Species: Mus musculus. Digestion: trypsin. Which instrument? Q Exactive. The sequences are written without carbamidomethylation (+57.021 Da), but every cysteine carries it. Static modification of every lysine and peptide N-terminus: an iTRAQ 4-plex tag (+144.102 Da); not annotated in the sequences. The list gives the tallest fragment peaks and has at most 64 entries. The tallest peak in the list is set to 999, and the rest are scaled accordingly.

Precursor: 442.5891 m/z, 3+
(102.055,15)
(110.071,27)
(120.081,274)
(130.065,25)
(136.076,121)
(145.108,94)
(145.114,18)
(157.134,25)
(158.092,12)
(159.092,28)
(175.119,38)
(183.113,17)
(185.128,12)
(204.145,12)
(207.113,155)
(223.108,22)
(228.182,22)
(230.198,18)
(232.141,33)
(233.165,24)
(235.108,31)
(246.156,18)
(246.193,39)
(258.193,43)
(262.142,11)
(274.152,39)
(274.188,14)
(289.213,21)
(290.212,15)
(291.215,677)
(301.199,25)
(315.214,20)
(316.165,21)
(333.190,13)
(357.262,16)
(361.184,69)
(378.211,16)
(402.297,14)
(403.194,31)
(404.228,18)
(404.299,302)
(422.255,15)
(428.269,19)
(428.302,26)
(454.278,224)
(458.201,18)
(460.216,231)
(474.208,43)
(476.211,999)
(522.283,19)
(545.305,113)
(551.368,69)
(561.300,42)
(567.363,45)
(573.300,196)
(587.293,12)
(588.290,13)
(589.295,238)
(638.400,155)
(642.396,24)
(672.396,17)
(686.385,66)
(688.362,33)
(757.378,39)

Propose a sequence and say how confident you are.
SEDIVSFIK (confidence 99%)

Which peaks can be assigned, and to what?
102.055  imm(E)
120.081  imm(F)
145.108  intact tag
204.145  a1
207.113  SF-CO internal
232.141  b1
235.108  SF internal
274.188  y1-NH3
291.215  y1
333.190  a2
361.184  b2
404.299  y2
458.201  b3-H2O
476.211  b3
551.368  y3
561.300  a4
589.295  b4
638.400  y4
688.362  b5
757.378  b6-H2O

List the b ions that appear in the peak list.
b1, b2, b3, b4 and b5.

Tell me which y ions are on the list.
y1, y2, y3 and y4.

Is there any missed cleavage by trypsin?
Count: 0.

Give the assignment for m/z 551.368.
Peak m/z 551.368 -> y3: the last 3 residues (FIK), charge 1+.